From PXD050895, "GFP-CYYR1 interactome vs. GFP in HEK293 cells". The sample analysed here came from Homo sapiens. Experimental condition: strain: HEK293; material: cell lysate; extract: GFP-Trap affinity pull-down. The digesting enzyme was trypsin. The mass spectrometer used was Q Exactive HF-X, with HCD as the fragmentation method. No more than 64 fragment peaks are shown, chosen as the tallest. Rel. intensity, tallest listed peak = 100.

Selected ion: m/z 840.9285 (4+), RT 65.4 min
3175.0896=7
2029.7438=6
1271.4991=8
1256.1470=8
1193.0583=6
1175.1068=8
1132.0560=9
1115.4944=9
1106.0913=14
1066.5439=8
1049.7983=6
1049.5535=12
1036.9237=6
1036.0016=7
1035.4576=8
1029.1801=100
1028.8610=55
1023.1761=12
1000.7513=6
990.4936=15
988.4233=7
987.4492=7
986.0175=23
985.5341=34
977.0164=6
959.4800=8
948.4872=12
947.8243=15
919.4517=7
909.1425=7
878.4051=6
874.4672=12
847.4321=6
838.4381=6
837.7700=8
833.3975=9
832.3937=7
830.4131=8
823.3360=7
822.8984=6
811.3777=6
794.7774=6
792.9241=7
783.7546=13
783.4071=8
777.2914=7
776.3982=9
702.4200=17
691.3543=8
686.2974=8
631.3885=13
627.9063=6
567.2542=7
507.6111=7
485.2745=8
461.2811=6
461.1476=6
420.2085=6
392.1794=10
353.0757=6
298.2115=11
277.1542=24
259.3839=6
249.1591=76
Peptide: YLDEDTIYHLQPSGRFVIGGPQGDAGLTGRK, probability 0.90
Modified residues: none | Formula: C149H230N42O47 | Calculated monoisotopic mass: 3359.6899 Da | Backbone bonds with an ion: 13 of 30 | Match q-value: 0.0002 | Protein: S-adenosylmethionine synthase isoform type-2 (MAT2A, P31153) | Location: 235-265 | Taxon: Homo sapiens
Ions assigned: 249.16 a2 | 277.15 b2 | 392.18 b3 | 461.15 DEDT internal | 461.28 y4 | 631.39 y6 | 702.42 y7 | 783.41 y23^3+ | 837.77 y24^3+ | 874.47 y9 | 909.14 y26^3+ | 977.02 y20-NH3^2+ | 985.53 y20^2+ | 990.49 y28^3+ | 1028.86 y29^3+ | 1049.55 y21^2+ | 1066.54 y30^3+ | 1106.09 y22^2+ | 1256.15 y24^2+